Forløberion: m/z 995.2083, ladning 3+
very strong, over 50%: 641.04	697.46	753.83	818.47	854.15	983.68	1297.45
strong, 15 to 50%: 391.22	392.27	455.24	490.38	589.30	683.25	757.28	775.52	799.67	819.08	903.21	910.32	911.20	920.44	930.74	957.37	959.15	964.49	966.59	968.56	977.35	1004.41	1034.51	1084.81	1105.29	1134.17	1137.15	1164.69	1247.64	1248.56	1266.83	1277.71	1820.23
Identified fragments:
b(11)++: 641.04
b(15)++: 854.15
b(23)++: 1297.45
b(14)++: 818.47
b(13)++: 753.83
y(4): 490.38
b(16): 1820.23
y(11): 1277.71
b(22)++: 1247.64
y(5): 589.30
y(9): 1004.41
b(19)++: 1105.29
y(10): 1164.69
y(7): 775.52
y(3): 391.22
Interpretation: (tmt)-LNLIAQAGAQALIEAIC(cam)TQGEVVESR
Conf.: 0.90
Other candidates: none found
Modified residues: a TMT 6/10/11-plex tag on the N-terminus and carbamidomethylation on C17
Formula: C125[13C]4H220N35[15N]O42S
Calculated monoisotopic mass: 2982.6011 Da
Precursor mass error: +0.7 ppm
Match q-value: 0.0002
Neutral mass: 2982.603 Da
Order not shown by the fragments: L1-A11, T18-Q19, G20-E21, E24-R26

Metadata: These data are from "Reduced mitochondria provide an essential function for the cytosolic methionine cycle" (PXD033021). Derived from Paratrimastix pyriformis. Recorded for this sample: material: cells; tmt channels: differential centrifugation subcellular fractions (LOPIT). The proteins were cleaved with trypsin. How were the spectra acquired? On Orbitrap Fusion, using CID. Fragment m/z values are accurate only to about 0.5.